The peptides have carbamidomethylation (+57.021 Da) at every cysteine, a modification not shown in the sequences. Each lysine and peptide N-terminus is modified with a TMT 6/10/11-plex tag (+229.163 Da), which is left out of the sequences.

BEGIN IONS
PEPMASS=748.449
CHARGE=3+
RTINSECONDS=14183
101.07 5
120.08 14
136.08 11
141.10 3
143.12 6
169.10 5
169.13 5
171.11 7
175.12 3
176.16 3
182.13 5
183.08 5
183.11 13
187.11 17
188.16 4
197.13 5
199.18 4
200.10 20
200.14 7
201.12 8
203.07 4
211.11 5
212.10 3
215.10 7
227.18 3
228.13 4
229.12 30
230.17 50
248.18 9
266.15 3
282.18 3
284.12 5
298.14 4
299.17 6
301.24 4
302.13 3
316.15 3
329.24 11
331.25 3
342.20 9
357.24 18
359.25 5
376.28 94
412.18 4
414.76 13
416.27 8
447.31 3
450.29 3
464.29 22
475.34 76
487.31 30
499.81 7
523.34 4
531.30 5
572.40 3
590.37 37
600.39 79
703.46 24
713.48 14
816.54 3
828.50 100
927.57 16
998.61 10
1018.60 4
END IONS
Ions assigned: y1 +K 376.28 | y2 +V 475.34 | y3 +D 590.37 | y4 +I 703.46 | y5 +I 816.54 | y7 +SD 1018.60 | b1 +V 329.24 | b2 +S 416.27 | b3 +A 487.31 | b4 +L 600.39 | b5 +L 713.48 | b6 +D 828.50 | b7 +V 927.57 | b8 +A 998.61 | y1-NH3 359.25 | a1 301.24 | a4 572.40 | int(VA-CO) 143.12 | int(VS-H2O) 169.10 | int(VA) 171.11 | int(VS) 187.11 | int(LL-CO) 199.18 | int(AQ) 200.10 | int(QV-CO) 200.14 | int(LD-CO) 201.12 | int(SD) 203.07 | int(DV) 215.10 | int(LL) 227.18 | int(QV) 228.13 | int(LD) 229.12 | int(VSD-H2O) 284.12 | int(SDI-H2O) 298.14 | int(VAQ) 299.17 | int(VSD) 302.13 | int(SDI) 316.15 | int(LLD) 342.20 | imm. Q 101.07 | cleaved tag 230.17
Best candidate: VSALLDVAQVSDIIDVK, probability 0.99
Mods: only the fixed ones
Chemical formula: C95[13C]8H177N21[15N]2O31
Intensity explained: 80%
Bonds covered: 14 of 16
Species: Emiliania huxleyi
Measured neutral mass: 2242.325 Da

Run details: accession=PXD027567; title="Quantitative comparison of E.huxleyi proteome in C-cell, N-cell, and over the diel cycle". Sample organism: Emiliania huxleyi. Quantitative TMT proteomics of whole-cell Emiliania huxleyi proteome over a 24 hour light/dark cycle, and comparing calcifying C-cells with non-calcifying N-cells. The design samples time points across the diel cycle. Enzyme used for proteolysis: trypsin. Mass spectrometer Q Exactive HF, fragmentation HCD.